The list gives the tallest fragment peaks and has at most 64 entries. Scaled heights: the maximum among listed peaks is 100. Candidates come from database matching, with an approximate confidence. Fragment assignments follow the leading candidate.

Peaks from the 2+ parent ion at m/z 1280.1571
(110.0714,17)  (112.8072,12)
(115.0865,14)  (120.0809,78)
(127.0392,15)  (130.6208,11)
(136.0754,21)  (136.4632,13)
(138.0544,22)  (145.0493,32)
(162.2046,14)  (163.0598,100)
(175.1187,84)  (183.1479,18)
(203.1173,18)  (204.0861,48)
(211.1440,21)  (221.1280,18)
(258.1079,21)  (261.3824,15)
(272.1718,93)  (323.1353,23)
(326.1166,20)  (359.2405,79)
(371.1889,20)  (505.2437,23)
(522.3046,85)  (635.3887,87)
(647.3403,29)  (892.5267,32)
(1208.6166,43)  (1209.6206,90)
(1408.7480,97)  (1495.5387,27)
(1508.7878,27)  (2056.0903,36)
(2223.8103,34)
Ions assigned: 120.0809 (imm. F) | 136.0754 (imm. Y) | 175.1187 (y1) | 183.1479 (internal PL-CO) | 211.1440 (internal PL) | 221.1280 (a2) | 359.2405 (y3) | 505.2437 (b5) | 522.3046 (y4) | 635.3887 (y5) | 647.3403 (internal PLSSYV) | 892.5267 (y8) | 1408.7480 (y13)
Sequences that fit: {"TFQGAPLSSYVSINSDTGVLYALR": "very likely, 90%"}
Modified residues: none
Molecular formula: C115H179N29O37
Precursor mass error: -0.8 ppm
Explained intensity: 47%
Protein: Protocadherin gamma-A5 (PCDHGA5, Q9Y5G8)
Position in protein: 495-518
Measured neutral mass: 2558.300 Da

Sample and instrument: The specimen is from Homo sapiens. Fragmentation technique: HCD.